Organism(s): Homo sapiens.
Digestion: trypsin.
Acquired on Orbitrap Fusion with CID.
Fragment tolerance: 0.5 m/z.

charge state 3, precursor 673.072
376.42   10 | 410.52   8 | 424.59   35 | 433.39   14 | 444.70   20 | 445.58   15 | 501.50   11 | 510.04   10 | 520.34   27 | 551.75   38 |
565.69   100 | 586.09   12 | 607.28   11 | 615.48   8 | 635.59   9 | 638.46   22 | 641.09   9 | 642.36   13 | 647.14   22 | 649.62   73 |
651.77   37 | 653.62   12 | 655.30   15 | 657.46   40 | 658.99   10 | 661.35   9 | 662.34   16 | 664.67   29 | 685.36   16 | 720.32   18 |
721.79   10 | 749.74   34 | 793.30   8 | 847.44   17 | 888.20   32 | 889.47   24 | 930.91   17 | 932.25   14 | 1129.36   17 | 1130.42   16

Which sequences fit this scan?
[TMT6plex]-K[TMT6plex]LFPGQPAAESGK[TMT6plex]
ID confidence: very strong, 99%

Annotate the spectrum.
376.42: y1, 424.59: b3^2+, 433.39: y2, 444.70: y7^2+, 501.50: b5^2+, 520.34: y3, 565.69: b6^2+, 586.09: y10^2+, 649.62: b8^2+, 685.36: b9^2+, 720.32: y5, 749.74: b10^2+, 793.30: b11^2+, 847.44: b3, 888.20: y7

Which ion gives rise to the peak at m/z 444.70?
Ion y7^2+ is the peak at m/z 444.70: the last 7 residues (PAAESGK), charge 2+.

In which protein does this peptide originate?
Tyrosine-protein phosphatase non-receptor type 13 (PTPN13, Q12923), residues 1535 to 1547.